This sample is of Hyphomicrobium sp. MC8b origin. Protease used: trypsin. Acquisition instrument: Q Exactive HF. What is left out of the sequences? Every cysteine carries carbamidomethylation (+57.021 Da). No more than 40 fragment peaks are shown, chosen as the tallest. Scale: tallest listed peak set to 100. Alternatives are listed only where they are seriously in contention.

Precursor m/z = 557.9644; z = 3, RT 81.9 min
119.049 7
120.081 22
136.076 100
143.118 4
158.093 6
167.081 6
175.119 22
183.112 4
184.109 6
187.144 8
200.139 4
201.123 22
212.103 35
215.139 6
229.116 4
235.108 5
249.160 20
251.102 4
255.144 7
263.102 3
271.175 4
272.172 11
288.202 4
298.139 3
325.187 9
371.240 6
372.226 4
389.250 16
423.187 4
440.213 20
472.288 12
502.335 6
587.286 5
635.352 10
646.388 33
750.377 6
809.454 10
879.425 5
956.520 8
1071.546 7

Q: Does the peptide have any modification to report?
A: None to report.

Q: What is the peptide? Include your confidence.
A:
1) LYPNIDFYSGITLR | confident, 99%

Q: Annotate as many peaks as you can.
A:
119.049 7 unassigned
120.081 22 immonium F
136.076 100 immonium Y
143.118 4 unassigned
158.093 6 y1-NH3
167.081 6 unassigned
175.119 22 y1
183.112 4 unassigned
184.109 6 int. PN-CO
187.144 8 int. IT-CO
200.139 4 unassigned
201.123 22 unassigned
212.103 35 int. PN
215.139 6 int. IT
229.116 4 unassigned
235.108 5 int. DF-CO
249.160 20 a2
251.102 4 int. YS
255.144 7 unassigned
263.102 3 int. DF
271.175 4 y2-NH3
272.172 11 unassigned
288.202 4 y2
298.139 3 unassigned
325.187 9 int. PNI
371.240 6 y3-H2O
372.226 4 y3-NH3
389.250 16 y3
423.187 4 unassigned
440.213 20 int. PNID
472.288 12 unassigned
502.335 6 y4
587.286 5 int. PNIDF
635.352 10 unassigned
646.388 33 y6
750.377 6 unassigned
809.454 10 y7
879.425 5 unassigned
956.520 8 y8
1071.546 7 y9
Likely co-fragmented peptide: DLSMYALEDYTVPR/3 at m/z 558.27, with b2 229.116, y2 272.172, y4 472.288, y5 635.352, y6 750.377, y7 879.425